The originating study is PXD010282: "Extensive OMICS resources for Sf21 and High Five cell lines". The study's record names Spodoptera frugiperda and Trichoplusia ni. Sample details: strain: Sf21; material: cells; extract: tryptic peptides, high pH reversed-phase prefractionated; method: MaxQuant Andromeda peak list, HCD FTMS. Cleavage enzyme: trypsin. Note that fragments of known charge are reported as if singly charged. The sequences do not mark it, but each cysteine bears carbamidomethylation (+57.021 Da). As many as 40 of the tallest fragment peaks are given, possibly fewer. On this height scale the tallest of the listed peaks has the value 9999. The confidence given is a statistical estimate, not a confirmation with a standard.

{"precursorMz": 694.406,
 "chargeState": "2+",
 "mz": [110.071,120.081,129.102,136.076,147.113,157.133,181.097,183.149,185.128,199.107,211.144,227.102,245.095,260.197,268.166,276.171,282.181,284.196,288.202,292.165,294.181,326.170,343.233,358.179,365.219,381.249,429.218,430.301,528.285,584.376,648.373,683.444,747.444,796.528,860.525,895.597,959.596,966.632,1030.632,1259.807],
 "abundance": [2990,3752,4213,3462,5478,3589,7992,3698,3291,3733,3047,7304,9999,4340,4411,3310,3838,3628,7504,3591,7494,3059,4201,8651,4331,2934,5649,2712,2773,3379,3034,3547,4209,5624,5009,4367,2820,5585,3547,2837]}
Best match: M[Oxidation]PLAVIVAM[Oxidation]GILK (high)
PTMs: oxidation on M1 and oxidation on M9
Share of listed intensity explained: 64%
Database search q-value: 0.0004
Neutral mass: 1386.797 Da
Stretches of unproven order: M1-P2, A8-M9, G10-I11
Identified fragments:
- 245.095: b_2
- 358.179: b_3
- 181.097: b_2-CH4SO
- 294.181: b_3-CH4SO
- 429.218: b_4
- 796.528: y_8-CH4SO
- 966.632: y_10-CH4SO
- 147.113: y_1
- 860.525: y_8
- 895.597: y_9-CH4SO
- 260.197: y_2
- 365.219: b_4-CH4SO
- 129.102: y_1-H2O
- 747.444: y_7
- 282.181: int PLA
- 284.196: int LAV
- 683.444: y_7-CH4SO
- 1030.632: y_10
- 584.376: y_6-CH4SO
- 648.373: y_6
- 381.249: int PLAV
- 959.596: y_9
- 528.285: b_5
- 430.301: y_4